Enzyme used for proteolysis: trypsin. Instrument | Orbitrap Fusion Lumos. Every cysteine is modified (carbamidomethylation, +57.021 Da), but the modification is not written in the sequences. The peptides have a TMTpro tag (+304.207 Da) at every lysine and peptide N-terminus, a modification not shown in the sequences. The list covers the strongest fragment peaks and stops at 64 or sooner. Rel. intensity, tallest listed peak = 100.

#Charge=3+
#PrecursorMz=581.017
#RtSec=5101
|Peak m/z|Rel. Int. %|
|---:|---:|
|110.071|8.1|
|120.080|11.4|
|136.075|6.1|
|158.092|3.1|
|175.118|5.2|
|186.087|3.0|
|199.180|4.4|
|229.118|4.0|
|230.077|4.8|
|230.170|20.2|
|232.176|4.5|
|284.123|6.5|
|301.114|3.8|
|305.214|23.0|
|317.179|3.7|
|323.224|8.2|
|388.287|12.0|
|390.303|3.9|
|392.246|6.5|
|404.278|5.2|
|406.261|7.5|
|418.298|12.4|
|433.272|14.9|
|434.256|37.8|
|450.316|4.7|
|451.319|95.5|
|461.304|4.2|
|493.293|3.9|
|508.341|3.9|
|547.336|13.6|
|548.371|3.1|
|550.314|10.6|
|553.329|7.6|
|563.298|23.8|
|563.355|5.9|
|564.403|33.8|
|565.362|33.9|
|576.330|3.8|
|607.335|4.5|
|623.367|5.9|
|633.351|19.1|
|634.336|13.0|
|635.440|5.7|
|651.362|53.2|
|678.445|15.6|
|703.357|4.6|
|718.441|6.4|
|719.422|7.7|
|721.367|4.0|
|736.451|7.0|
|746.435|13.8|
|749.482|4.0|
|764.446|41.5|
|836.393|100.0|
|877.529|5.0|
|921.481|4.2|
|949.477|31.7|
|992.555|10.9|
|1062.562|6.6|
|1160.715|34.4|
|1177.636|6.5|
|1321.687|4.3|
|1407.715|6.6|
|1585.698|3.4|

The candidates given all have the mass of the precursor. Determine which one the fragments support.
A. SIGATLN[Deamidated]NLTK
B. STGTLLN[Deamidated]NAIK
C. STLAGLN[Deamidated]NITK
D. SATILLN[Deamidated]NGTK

B (STGTLLN[Deamidated]NAIK).

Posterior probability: 99%
Assigned peaks: 301.114 internal N[Deamidated]NA; 305.214 cleaved tag; 392.246 b1; 451.319 y1; 493.293 b2; 550.314 b3; 564.403 y2; 623.367 a4; 633.351 b4-H2O; 635.440 y3; 651.362 b4; 736.451 a5; 746.435 b5-H2O; 749.482 y4; 764.446 b5; 877.529 b6; 992.555 b7; 1177.636 b9